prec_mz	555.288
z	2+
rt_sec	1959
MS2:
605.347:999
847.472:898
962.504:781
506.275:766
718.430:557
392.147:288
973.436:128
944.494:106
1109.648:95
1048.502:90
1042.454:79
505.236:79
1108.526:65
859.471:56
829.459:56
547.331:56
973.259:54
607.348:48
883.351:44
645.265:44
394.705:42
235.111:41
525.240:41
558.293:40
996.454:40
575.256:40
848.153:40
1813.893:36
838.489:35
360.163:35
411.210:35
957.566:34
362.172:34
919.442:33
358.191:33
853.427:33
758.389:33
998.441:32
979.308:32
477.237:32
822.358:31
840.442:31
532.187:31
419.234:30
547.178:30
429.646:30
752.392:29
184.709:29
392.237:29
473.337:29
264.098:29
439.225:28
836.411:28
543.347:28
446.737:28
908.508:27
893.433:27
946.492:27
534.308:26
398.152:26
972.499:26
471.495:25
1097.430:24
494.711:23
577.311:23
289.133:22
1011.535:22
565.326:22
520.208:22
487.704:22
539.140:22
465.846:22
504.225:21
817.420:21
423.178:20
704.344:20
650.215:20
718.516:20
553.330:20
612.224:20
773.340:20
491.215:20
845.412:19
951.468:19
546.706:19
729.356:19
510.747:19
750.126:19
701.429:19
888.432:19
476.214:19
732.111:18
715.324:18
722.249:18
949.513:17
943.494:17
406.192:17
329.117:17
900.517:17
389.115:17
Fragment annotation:
- y4, 506.28
- y5, 605.35
- y6, 718.43
- y7, 847.47
- y8, 962.50
- b3, 392.15
- b4, 505.24
- y2-NH3, 289.13
- y7-H2O, 829.46
- y8-H2O, 944.49
- a2, 235.11
- a4, 477.24
Proposed peptide: FDELVSLMR - almost certain, 99%
Elemental formula: C49H80N12O15S
Share of listed intensity explained: 63%
Precursor neutral mass: 1108.561 Da
Order taken from the database: S6-R9

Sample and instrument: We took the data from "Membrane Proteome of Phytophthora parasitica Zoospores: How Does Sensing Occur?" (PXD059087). Species of origin: Phytophthora nicotianae. The enzyme used for digestion was trypsin. Note that the instrument was timsTOF Pro.